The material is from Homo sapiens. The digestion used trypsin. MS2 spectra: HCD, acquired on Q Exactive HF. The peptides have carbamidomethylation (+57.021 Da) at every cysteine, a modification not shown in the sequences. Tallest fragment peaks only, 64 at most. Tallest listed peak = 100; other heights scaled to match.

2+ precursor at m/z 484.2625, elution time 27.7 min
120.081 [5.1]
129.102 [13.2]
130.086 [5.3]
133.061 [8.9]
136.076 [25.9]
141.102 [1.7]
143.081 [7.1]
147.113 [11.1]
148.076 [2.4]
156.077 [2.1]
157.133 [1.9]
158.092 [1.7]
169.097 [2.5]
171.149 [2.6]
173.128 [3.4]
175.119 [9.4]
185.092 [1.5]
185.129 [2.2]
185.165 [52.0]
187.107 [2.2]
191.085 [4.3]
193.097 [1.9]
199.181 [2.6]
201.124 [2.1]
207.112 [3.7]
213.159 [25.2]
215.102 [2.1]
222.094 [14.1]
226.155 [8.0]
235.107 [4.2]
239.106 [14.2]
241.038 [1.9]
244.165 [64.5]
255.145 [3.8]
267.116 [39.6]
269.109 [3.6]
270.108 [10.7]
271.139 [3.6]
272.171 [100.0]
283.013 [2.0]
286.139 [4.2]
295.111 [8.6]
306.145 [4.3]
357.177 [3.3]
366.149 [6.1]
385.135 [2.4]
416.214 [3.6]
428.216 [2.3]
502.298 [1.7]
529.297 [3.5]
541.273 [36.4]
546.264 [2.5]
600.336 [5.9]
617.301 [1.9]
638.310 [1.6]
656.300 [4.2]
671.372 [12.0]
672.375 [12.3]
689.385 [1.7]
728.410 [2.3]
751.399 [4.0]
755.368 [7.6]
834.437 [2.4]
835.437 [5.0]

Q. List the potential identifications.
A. LVVDPGDPR 98%

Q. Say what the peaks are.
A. {"y1-NH3": 158.092, "y1": 175.119, "a2": 185.165, "b2": 213.159, "y2-NH3": 255.145, "int DPG": 270.108, "y5++": 271.139, "y2": 272.171, "int DPGD": 385.135, "y5": 541.273, "y6": 656.300, "y7": 755.368}

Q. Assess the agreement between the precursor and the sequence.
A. Computed m/z 484.2640, giving -3.1 ppm error.

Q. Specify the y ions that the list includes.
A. y1, y2, y5, y6 and y7.

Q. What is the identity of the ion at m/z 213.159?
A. m/z: 213.159 | Ion: b2 | Description: the first 2 residues (LV), charge 1+

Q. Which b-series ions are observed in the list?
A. b2.